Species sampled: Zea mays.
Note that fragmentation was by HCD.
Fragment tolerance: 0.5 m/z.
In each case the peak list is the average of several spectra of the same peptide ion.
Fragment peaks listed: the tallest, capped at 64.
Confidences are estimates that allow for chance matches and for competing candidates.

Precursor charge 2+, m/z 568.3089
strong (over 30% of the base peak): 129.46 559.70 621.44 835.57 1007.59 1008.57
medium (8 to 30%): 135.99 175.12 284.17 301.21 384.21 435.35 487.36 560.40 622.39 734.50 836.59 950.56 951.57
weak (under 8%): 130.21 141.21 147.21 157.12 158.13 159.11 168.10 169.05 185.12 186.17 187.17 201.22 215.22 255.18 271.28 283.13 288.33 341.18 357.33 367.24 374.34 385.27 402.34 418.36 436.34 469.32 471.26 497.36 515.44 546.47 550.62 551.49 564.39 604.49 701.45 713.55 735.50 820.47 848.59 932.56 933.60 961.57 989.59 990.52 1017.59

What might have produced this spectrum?
KGDTIGEFLR
Probability: 0.99
Other possibilities: none close

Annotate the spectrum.
* 175.12 = y1
* 288.33 = y2
* 435.35 = y3
* 564.39 = y4
* 621.44 = y5
* 734.50 = y6
* 835.57 = y7
* 950.56 = y8
* 1007.59 = y9
* 186.17 = b2
* 301.21 = b3
* 402.34 = b4
* 515.44 = b5
* 701.45 = b7
* 848.59 = b8
* 961.57 = b9
* 157.12 = y1-H2O
* 271.28 = y2-NH3
* 546.47 = y4-H2O
* 932.56 = y8-H2O
* 989.59 = y9-H2O
* 168.10 = b2-H2O
* 283.13 = b3-H2O
* 284.17 = b3-NH3
* 384.21 = b4-H2O
* 497.36 = b5-H2O
* 374.34 = a4
* 487.36 = a5
* 820.47 = a8
* 559.70 = prec-H2O²⁺
* 436.34 = y3 M+1
* 622.39 = y5 M+1
* 735.50 = y6 M+1
* 836.59 = y7 M+1
* 951.57 = y8 M+1
* 1008.57 = y9 M+1